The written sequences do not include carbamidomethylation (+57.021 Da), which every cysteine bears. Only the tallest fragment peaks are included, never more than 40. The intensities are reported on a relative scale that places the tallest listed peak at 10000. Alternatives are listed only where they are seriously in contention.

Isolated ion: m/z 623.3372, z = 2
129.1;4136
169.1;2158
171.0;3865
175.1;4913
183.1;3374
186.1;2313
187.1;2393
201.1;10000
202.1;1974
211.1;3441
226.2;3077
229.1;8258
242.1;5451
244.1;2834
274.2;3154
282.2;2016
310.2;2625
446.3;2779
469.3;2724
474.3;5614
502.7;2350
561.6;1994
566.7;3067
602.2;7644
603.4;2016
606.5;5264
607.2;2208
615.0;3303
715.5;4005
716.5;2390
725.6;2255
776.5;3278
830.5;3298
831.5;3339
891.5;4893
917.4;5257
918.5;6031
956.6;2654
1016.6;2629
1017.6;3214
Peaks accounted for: 129.1 (y(1)-H2O) | 171.0 (b(2)) | 226.2 (y(2)-H2O) | 242.1 (b(3)) | 244.1 (y(2)) | 446.3 (y(7)++) | 469.3 (y(4)) | 502.7 (y(8)++) | 566.7 (y(10)++) | 776.5 (y(6)) | 891.5 (y(7))
Best match: LGAIDCFPKPK, probability 0.99
Calculated mass: 1244.6587 Da; Matched intensity: 26%; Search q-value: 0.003; Neutral mass: 1244.660 Da; Residues whose order the peaks leave open: C6-F7, P8-K9, P10-K11

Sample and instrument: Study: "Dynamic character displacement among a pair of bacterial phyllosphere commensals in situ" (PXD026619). Organisms in this study: Rhizobium sp. Leaf68 and Sphingomonas sp. Leaf257. Protease used: trypsin. Data were collected with HCD fragmentation on Orbitrap Fusion. Fragment tolerance: 0.5 m/z.